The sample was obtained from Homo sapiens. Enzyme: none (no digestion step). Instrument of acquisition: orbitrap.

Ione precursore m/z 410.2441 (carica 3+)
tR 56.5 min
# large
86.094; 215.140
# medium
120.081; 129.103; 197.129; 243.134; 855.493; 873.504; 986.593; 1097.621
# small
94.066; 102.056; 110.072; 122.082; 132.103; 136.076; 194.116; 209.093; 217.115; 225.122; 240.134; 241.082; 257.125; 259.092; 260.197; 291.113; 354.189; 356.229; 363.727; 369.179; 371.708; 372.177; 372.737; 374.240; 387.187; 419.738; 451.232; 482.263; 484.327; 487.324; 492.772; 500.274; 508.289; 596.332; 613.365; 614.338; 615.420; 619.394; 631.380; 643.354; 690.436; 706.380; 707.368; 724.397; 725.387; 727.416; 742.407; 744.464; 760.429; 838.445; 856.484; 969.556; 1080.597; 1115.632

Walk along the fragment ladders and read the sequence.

For the precursor at m/z 410.2441 in charge state 3+, the neutral mass is 1227.710 Da.

Start at 19.018 (water plus a proton) and follow the y series from the C-terminus:
y1 132.103: +113.085 = L/I
y2 260.197: +128.094 = K
y3 374.240: +114.043 = N
y4 487.324: +113.084 = L/I
y5 615.420: +128.096 = K
y6 744.464: +129.044 = E
y7 873.504: +129.040 = E
y8 986.593: +113.089 = L/I
y9 1115.632: +129.039 = E
From the final y ion to the whole peptide (MH+): 113.09 = L/I

b series from the N-terminal end, starting value H+ (1.007):
b2 243.134: +242.127 = perhaps E + L/I, or K + N (order unknown)
b ion 742.407: +499.273 = residues left unassigned
b ion 855.493: +113.086 = L/I
b ion 1097.621: +242.128 = perhaps E + L/I, or K + N (order unknown)
The last b ion falls 113.09 short of MH+ minus water, which corresponds to L/I

The matched peptide is LEIEEKINKI, calculated mass 1227.707 Da. The mass differences alone cannot distinguish L from I.

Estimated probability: 99%
Explained peaks:
y1+ +I	132.103
y2+ +K	260.197
y3+ +N	374.240
y4+ +I	487.324
y5+ +K	615.420
y6+ +E	744.464
y6++	372.737
y7+ +E	873.504
y8+ +I	986.593
y9+ +E	1115.632
b2+ +LE	243.134
b6+	742.407
b6++	371.708
b7+ +I	855.493
b9+ +NK	1097.621
y3-H2O+	356.229
y6-H2O++	363.727
y7-NH3+	856.484
y8-NH3+	969.556
b2-H2O+	225.122
b6-H2O+	724.397
b7-NH3+	838.445
b7-NH3++	419.738
b9-NH3+	1080.597
a2+	215.140
int(EE-H2O)	241.082
int(EE)	259.092
int(EEK-H2O)	369.179
int(EIE)	372.177
int(EEK)	387.187
int(KINK)	484.327
int(IEEK)	500.274
Imm-E	102.056